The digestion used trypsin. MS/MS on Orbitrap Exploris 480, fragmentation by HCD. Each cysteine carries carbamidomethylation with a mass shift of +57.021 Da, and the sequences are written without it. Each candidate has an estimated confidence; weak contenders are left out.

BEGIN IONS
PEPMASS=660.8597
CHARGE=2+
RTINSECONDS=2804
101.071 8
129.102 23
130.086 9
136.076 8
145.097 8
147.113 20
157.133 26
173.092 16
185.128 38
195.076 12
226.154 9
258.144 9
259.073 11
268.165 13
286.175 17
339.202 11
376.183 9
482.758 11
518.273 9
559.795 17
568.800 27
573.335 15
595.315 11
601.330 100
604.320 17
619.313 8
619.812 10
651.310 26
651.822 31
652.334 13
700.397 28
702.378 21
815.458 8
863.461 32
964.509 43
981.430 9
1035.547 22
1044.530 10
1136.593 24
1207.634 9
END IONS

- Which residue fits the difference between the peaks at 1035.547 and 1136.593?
  Gap: 101.046 | Match: threonine (T) | Residue mass: 101.048

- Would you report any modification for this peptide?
  No, none.

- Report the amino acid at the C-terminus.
  Lysine, symbol K.

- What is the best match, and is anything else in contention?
  IATATYVPKNDK
How sure: confident, 99%
Alternatives: nothing close

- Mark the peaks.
  129.102 is y1-H2O; 130.086 is y1-NH3; 136.076 is immonium Y; 145.097 is internal-AT-CO; 147.113 is y1; 157.133 is a2; 173.092 is internal-AT; 185.128 is b2; 226.154 is internal-PK; 268.165 is b3-H2O; 286.175 is b3; 339.202 is b4-H2O; 376.183 is y3; 482.758 is y8^2; 518.273 is y9^2; 559.795 is y10-H2O^2; 568.800 is y10^2; 595.315 is y11-H2O^2; 601.330 is y5; 604.320 is y11^2; 700.397 is y6; 702.378 is b7-H2O; 863.461 is y7; 964.509 is y8; 1035.547 is y9; 1136.593 is y10; 1207.634 is y11

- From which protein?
  DUF4988 domain-containing protein (DWX27_08200, A0A412P9Z9, Bacteroides intestinalis), residues 620 to 631; number of other genes with the same peptide: 3.